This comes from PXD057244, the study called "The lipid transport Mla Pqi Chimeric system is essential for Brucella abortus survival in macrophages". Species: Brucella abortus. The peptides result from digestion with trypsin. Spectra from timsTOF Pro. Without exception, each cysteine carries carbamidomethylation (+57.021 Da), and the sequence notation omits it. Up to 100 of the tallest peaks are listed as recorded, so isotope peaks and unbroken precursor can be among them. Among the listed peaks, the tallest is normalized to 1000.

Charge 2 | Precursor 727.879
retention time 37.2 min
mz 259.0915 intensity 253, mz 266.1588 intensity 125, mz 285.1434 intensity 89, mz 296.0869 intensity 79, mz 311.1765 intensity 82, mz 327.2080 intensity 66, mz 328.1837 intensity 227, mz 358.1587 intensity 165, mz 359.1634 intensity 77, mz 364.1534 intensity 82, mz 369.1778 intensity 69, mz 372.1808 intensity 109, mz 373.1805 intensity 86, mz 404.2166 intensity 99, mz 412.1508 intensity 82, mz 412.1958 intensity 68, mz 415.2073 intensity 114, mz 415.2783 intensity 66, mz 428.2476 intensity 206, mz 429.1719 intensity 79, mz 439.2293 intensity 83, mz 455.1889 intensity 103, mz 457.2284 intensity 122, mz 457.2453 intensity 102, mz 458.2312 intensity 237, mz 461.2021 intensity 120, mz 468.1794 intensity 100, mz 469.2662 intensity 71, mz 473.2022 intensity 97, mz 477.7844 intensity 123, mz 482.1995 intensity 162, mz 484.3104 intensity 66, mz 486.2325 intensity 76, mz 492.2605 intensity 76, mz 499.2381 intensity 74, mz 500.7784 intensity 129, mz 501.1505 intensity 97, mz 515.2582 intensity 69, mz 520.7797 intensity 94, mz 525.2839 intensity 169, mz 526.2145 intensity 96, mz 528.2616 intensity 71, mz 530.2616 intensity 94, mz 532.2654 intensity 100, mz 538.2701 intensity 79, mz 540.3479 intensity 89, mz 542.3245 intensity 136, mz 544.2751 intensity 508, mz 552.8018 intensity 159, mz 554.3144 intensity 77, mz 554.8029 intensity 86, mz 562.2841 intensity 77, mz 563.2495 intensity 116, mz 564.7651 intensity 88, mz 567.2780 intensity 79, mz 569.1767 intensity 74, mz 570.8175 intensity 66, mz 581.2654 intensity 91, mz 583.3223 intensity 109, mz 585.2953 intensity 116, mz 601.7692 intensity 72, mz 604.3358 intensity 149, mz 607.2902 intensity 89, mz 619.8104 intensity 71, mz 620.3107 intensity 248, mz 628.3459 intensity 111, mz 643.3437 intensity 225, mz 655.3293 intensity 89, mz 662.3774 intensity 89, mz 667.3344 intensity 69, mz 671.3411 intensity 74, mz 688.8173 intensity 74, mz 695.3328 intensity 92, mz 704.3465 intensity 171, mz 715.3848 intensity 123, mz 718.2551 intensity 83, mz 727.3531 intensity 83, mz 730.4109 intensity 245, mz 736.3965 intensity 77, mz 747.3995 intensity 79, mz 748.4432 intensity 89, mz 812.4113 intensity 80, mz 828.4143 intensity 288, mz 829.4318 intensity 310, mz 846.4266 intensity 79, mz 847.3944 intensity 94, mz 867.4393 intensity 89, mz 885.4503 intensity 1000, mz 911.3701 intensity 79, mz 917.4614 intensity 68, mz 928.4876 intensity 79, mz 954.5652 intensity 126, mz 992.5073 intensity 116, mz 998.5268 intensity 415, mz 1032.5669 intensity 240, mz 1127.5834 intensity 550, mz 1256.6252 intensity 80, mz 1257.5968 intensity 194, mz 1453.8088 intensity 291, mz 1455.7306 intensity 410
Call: VVEELGNAVSFYK
Match probability: 0.99
Close rivals: none found
PTMs: none | Matched intensity: 29% | Backbone bonds with an ion: 8 of 12 | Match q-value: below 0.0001 | Species: Brucella abortus | Observed mass: 1453.743 Da | Order taken from the database: N7-A8, F11-K13
Fragment annotation:
885.4503  y8
1127.5834  y10
544.2751  y4
998.5268  b10
828.4143  y7
328.1837  b3
643.3437  y5
358.1587  int VEE
457.2284  b4
457.2453  y3
867.4393  y8-H2O
812.4113  b8
1256.6252  y11
359.1634  int VEE iso1
619.8104  y11-H2O^2+